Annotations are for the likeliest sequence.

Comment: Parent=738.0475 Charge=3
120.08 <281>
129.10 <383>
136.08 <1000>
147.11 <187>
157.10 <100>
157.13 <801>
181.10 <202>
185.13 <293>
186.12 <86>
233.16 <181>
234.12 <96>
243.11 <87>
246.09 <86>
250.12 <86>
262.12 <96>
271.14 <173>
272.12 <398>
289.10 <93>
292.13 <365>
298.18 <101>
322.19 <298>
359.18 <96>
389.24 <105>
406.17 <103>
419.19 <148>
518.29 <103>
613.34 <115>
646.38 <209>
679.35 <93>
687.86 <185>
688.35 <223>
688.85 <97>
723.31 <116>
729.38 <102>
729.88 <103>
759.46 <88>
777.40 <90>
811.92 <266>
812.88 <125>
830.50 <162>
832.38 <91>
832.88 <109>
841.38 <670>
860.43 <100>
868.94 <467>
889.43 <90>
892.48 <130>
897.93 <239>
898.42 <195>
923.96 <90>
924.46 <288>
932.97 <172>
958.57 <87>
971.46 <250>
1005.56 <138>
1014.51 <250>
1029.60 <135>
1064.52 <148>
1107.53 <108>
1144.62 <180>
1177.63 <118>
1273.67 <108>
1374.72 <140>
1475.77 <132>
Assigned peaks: 120.08 F immonium, 129.10 y(1)-H2O, 136.08 Y immonium, 147.11 y(1), 157.13 a(2), 185.13 b(2), 234.12 int NF-CO, 243.11 int QN, 262.12 int NF, 271.14 int AQA, 292.13 int YQ, 389.24 y(3), 406.17 int YQN, 518.29 y(4), 646.38 y(5), 679.35 y(12)-NH3^2, 687.86 y(12)^2, 729.38 y(13)-H2O^2, 729.88 y(13)-NH3^2, 759.46 y(6), 811.92 y(14)^2, 830.50 y(7), 860.43 y(15)-NH3^2, 868.94 y(15)^2, 923.96 y(16)-H2O^2, 924.46 y(16)-NH3^2, 932.97 y(16)^2, 958.57 y(8), 1014.51 y(17)^2, 1029.60 y(9), 1144.62 y(10), 1273.67 y(11), 1374.72 y(12), 1475.77 y(13)
Proposed peptide: AIYQNFTTEDAQAIKEIEK [confident]
Calculated monoisotopic mass: 2211.1059 Da
Precursor mass error: +6.7 ppm
Share of listed intensity explained: 60%
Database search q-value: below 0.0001
Protein match: Adenylosuccinate lyase (Celly_0145, F0RG20)
Precursor neutral mass: 2211.121 Da

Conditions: The study's record names Cellulophaga lytica and Pseudosulfitobacter pseudonitzschiae. Experimental condition: material: cells from agar colonies; medium: RMAR agar (1.2% agar). The digest was prepared with trypsin. MS/MS on Orbitrap Exploris 480, fragmentation by HCD.